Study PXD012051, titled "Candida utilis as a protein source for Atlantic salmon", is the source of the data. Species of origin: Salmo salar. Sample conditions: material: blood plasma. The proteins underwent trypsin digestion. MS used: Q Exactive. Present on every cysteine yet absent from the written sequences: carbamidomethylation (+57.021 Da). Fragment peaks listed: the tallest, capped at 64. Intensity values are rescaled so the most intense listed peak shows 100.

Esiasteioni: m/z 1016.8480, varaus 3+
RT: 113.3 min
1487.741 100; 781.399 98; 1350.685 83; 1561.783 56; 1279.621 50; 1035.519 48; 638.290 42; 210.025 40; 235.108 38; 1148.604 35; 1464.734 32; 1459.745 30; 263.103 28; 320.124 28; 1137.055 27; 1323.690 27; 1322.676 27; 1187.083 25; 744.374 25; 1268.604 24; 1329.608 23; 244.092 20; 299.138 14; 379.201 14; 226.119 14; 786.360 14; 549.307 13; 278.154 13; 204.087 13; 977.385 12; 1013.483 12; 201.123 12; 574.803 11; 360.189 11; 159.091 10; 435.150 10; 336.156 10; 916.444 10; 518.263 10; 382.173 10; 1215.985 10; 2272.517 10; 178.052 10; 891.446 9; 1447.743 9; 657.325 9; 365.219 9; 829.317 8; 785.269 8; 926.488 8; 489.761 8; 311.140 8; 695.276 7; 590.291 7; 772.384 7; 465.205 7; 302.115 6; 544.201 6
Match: (pyro)-QRPTGDNIIGIMAHPPVAYEEVQGITMK - fairly high
Mods: cyclisation to pyroglutamate on the N-terminus
Molecular formula: C134H214N36O41S2
Share of listed intensity explained: 60%
Bonds covered: 13 of 27
Species: Salmo salar
Stretches of unproven order: Q1-D6, N7-I9, M12-A13, P16-V17, Y19-E21, V22-Q23, G24-I25, M27-K28
Interpreted peaks: y2 (278.154), y3 (379.201), y5 (549.307), y11 (1268.604), y13 (1464.734), y14 (1561.783), y14 2+ (781.399), b6 (638.290), b9 2+ (489.761), b10 (1035.519), b10 2+ (518.263), b11 (1148.604), b11 2+ (574.803), b13 (1350.685), b14 (1487.741), b14 2+ (744.374), b18 2+ (926.488), b21 2+ (1137.055), y10-H2O 2+ (590.291), y14-H2O 2+ (772.384), b6-NH3 2+ (311.140), a14 (1459.745), AY internal (235.108), PPVA internal (365.219), PPVAYE internal (657.325)